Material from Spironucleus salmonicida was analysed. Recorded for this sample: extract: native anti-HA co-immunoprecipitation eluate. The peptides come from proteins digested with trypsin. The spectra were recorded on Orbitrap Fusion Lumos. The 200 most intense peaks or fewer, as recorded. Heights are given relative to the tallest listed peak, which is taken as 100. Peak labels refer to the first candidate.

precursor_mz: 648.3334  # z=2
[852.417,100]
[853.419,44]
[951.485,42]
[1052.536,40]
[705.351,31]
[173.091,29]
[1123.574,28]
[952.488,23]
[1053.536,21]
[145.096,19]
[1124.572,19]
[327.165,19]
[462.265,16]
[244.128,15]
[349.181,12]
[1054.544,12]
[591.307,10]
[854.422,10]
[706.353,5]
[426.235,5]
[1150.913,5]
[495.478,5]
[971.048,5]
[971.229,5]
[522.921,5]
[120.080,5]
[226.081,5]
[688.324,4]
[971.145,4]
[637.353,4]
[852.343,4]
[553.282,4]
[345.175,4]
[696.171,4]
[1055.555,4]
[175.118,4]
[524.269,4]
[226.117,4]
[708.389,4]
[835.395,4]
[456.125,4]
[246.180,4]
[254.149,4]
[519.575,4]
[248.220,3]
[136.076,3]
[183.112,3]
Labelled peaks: y7 at 852.417; y7 isotope at 853.419; y8 at 951.485; y9 at 1052.536; b7 at 705.351; b2 at 173.091; y10 at 1123.574; y8 isotope at 952.488; y9 isotope at 1053.536; a2 at 145.096; y10 isotope at 1124.572; b4-18 at 327.165; y4 at 462.265; b3 at 244.128; y3 at 349.181; y9 2nd isotope at 1054.544; b6 at 591.307; y7 2nd isotope at 854.422; b7 isotope at 706.353; b5-18 at 426.235; F immonium at 120.080; b7-17 at 688.324; y10-18(2+) at 553.282; b4 at 345.175; y9 3rd isotope at 1055.555; y1 at 175.118; b3-18 at 226.117; y7-17 at 835.395
Top hit: TAATVFNEISSR
Estimated confidence: 99%
Other possibilities: none
Molecular formula: C55H90N16O20
Monoisotopic mass: 1294.6517 Da
Mass error: +0.4 ppm
Bond coverage: 9 of 11
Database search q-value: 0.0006
Species: Spironucleus salmonicida
Measured neutral mass: 1294.652 Da
Residues whose order the peaks leave open: T1-A2